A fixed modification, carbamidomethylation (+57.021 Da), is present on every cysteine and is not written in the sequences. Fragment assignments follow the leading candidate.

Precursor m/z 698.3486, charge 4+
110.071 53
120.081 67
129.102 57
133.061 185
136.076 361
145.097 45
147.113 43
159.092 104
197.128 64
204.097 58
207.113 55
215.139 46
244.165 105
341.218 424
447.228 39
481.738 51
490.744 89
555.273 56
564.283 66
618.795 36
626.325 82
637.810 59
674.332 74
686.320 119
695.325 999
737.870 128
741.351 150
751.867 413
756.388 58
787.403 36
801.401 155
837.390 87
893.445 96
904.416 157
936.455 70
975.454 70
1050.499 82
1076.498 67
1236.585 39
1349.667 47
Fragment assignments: 147.113 y1 | 244.165 y2 | 341.218 y3 | 626.325 y6 | 741.351 y7 | 904.416 y8 | 975.454 y9 | 1076.498 y10 | 756.388 b6 | 893.445 b7 | 447.228 b7^2 | 490.744 b8^2 | 564.283 b9^2 | 637.810 b10^2 | 695.325 b11^2 | 751.867 b12^2 | 801.401 b13^2 | 129.102 y1-H2O | 481.738 b8-H2O^2 | 555.273 b9-H2O^2 | 686.320 b11-H2O^2 | 215.139 a2 | 110.071 Imm-H | 120.081 Imm-F | 136.076 Imm-Y
Likeliest peptide: ELDREIHSFFDLVLTAYDNGNPPK (confidence 0.99)
Chemical formula: C126H188N32O40
Calculated mass: 2789.3661 Da
Precursor error: -0.3 ppm
Intensity explained: 78%
Measured neutral mass: 2789.365 Da
Residues the ladder does not order: E1-I6, N19-N21

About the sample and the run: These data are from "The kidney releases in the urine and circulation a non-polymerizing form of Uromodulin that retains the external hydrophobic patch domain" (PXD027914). Sample origin: Homo sapiens. The sample: material: urine; method: Orbitrap Exploris 480, FAIMS 3 compensation voltages, 180 min gradient. Peptides were produced with trypsin as the protease. Fragmentation | HCD.